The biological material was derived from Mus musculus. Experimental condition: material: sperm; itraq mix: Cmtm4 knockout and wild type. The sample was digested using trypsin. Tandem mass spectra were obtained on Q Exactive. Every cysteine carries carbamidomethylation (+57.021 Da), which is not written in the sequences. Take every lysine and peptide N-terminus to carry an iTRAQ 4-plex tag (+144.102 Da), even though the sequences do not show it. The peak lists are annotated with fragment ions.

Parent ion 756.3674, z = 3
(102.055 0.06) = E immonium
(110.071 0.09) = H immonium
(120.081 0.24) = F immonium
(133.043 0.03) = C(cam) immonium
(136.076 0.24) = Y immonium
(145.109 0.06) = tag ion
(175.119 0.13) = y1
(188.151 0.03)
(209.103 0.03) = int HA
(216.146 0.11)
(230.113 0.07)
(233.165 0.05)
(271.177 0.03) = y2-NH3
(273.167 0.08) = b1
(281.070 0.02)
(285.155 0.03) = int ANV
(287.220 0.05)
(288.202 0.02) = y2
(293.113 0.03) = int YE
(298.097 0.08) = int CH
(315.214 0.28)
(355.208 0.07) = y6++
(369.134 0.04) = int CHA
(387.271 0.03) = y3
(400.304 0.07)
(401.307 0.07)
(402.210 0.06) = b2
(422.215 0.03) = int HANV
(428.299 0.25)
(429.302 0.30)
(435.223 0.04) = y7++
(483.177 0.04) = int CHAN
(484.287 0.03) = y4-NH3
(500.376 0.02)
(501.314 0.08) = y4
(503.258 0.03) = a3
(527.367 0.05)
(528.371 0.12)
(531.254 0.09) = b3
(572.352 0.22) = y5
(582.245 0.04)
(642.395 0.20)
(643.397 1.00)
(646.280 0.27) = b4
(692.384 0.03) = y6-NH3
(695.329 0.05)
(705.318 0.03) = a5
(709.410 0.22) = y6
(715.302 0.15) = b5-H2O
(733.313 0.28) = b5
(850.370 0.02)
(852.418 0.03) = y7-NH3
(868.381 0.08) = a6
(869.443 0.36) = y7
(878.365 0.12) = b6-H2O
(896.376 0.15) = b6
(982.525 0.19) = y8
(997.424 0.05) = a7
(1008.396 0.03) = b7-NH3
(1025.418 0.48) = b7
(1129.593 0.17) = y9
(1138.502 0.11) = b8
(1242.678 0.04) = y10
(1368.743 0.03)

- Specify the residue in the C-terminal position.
  Arginine, i.e. R.

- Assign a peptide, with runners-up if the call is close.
  QEEDSYEIFICHANVIR
P(correct): 99%

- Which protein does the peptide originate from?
  Serine/threonine-protein phosphatase PGAM5, mitochondrial (Pgam5, Q8BX10), residues 218 to 234.